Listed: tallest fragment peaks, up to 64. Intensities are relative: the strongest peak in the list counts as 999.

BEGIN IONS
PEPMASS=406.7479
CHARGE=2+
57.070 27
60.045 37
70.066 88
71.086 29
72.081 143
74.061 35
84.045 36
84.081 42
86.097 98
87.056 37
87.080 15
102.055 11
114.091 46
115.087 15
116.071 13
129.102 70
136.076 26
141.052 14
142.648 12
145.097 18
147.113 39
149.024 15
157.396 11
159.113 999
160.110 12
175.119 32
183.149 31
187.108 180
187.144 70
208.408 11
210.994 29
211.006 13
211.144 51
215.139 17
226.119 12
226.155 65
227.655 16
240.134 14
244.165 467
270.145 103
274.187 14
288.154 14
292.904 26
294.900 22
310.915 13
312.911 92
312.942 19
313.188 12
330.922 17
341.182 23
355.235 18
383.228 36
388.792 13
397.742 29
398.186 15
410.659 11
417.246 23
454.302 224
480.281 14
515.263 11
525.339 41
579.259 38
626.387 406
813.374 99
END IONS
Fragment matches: 147.113 y_1 | 244.165 y_2 | 454.302 y_4 | 227.655 y_4^2 | 525.339 y_5 | 626.387 y_6 | 187.108 b_2 | 288.154 b_3 | 129.102 y_1-H2O | 226.155 y_2-H2O | 270.145 b_3-H2O | 341.182 b_4-H2O | 60.045 a_1 | 159.113 a_2 | 397.742 precursor-H2O^2 | 183.149 PL-CO internal | 211.144 PL internal | 383.228 TAPL internal | 70.066 immonium P | 72.081 immonium V | 74.061 immonium T | 84.081 immonium K-NH3 | 86.097 immonium L/I
Peptide candidates:
- SVTAPLPK - 0.99
Chemical formula: C37H65N9O11
Explained intensity: 77%
Protein match: Putative radical SAM domain protein (NVIE_007950, A0A060HI89)
Precursor neutral mass: 811.481 Da
Stretches of unproven order: S1-V2, P5-L6

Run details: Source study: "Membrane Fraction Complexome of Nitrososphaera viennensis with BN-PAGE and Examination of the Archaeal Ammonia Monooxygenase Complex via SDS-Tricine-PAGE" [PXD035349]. The biological source of the sample is Nitrososphaera viennensis EN76. Sample conditions: strain: EN76; material: membrane fraction; medium: freshwater medium with ammonium chloride and pyruvate; setting: continuous bioreactor culture; extract: n-dodecyl-beta-D-maltoside solubilised membrane proteins, gel bands. Enzymatic digestion was performed using trypsin. Mass spectrometer: Q Exactive HF. These are deconvoluted peaks, so an ion of higher charge, the precursor included, can appear at its 1+ m/z.